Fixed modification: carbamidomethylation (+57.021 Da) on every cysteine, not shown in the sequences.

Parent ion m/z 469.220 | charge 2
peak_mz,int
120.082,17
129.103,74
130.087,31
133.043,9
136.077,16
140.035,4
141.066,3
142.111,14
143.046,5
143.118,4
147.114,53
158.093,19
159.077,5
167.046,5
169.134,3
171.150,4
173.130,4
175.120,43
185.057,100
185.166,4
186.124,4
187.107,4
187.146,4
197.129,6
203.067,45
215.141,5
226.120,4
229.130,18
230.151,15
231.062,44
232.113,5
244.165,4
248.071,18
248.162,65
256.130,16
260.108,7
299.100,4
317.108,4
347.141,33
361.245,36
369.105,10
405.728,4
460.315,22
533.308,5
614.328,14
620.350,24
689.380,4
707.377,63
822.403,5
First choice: DDSCVITK (very high, 99%)
Mods: only the fixed ones; Elemental formula: C37H64N10O16S; Calculated monoisotopic mass: 936.4222 Da; Cleavages seen: 7 of 7; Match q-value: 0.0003; Neutral mass: 936.425 Da
Annotated peaks: 129.103 y1-H2O; 248.162 y2; 707.377 y6; 147.114 y1; 203.067 a2; 231.062 b2; 361.245 y3; 347.141 internal-SCV; 130.087 y1-NH3; 620.350 y5; 460.315 y4; 248.071 internal-SC; 230.151 y2-H2O; 133.043 C(cam) immonium; 260.108 internal-CV; 197.129 internal-IT-H2O; 822.403 y7; 232.113 internal-CV-CO; 215.141 internal-IT; 187.146 internal-IT-CO

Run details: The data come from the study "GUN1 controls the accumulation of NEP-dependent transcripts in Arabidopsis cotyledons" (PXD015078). The sample comes from Arabidopsis thaliana. Sample conditions: strain: Col-0; genotype: wild type; material: seedlings (cotyledons); treatment: none (no lincomycin); time: 6 days after sowing; extract: soluble protein fraction. enzyme=trypsin. Acquisition instrument: Q Exactive.